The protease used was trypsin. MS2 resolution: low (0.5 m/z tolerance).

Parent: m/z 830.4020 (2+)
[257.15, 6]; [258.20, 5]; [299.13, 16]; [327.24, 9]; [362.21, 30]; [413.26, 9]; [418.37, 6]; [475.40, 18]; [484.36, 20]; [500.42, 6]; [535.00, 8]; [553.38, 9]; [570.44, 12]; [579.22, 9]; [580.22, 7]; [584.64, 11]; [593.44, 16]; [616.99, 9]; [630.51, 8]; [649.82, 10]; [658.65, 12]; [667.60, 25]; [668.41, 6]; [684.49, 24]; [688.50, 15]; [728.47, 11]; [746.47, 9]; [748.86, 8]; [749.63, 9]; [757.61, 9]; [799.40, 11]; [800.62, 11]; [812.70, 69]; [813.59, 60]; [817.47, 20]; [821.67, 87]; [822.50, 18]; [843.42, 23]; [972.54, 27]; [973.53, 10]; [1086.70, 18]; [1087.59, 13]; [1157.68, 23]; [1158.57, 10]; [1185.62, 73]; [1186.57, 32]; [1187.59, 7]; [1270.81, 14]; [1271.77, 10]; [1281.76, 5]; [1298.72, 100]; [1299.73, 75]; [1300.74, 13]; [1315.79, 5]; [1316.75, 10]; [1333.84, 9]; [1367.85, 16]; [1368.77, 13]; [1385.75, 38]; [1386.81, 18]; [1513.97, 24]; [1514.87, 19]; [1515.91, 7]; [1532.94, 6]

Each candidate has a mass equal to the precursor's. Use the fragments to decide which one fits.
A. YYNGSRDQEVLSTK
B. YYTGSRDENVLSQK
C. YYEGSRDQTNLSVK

It is B, YYTGSRDENVLSQK. Tally of matched b and y ions: 6 for A, 20 for B and 7 for C.

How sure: 99%
Peaks accounted for:
ion	m/z
b11	1298.72
precursor-18^2+	821.67
b11 isotope	1299.73
b10	1185.62
b12	1385.75
b10 isotope	1186.57
y3	362.21
b8	972.54
y12^2+	667.60
y10-18	1157.68
b7	843.42
y7	817.47
b9	1086.70
b12 isotope	1386.81
y4	475.40
b10^2+	593.44
a2	299.13
y6	688.50
b9 isotope	1087.59
y7-17	800.62
b6	728.47
y12-17	1316.75
y10-18 isotope	1158.57
b8 isotope	973.53
y12	1333.84
b2	327.24
y11^2+	616.99
b13^2+	757.61
b9-18^2+	535.00
y2-18	257.15
y12-18	1315.79
b11-17	1281.76